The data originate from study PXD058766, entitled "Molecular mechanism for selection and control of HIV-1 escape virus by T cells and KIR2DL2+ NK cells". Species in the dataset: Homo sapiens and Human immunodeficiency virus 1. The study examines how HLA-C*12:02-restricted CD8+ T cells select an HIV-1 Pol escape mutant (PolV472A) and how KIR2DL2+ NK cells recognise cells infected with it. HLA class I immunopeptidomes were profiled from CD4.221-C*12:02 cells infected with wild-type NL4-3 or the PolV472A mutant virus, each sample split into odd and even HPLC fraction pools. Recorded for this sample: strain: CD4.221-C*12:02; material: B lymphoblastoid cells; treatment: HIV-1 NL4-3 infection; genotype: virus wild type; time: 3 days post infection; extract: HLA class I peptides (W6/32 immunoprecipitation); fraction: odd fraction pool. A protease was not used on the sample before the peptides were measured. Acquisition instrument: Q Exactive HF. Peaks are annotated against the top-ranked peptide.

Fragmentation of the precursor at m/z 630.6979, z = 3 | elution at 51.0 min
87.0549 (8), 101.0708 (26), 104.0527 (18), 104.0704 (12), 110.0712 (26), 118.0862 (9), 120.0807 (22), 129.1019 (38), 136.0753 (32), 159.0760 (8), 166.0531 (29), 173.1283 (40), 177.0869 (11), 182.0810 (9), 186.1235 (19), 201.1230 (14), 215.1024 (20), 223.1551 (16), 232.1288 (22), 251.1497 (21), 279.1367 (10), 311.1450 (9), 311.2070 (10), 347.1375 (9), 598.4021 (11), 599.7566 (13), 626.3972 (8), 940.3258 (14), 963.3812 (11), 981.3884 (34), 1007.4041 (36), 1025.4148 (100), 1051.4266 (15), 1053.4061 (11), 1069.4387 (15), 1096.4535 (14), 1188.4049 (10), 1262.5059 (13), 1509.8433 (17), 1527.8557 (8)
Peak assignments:
m/z 118.0862: y1
m/z 232.1288: y2
m/z 626.3972: b5
m/z 215.1024: y2-NH3
m/z 1527.8557: b13-H2O
m/z 598.4021: a5
m/z 87.0549: Imm-N
m/z 101.0708: Imm-Q
m/z 120.0807: Imm-F
Assignment: RKEVIFSKQLNTTINV
Confidence: tentative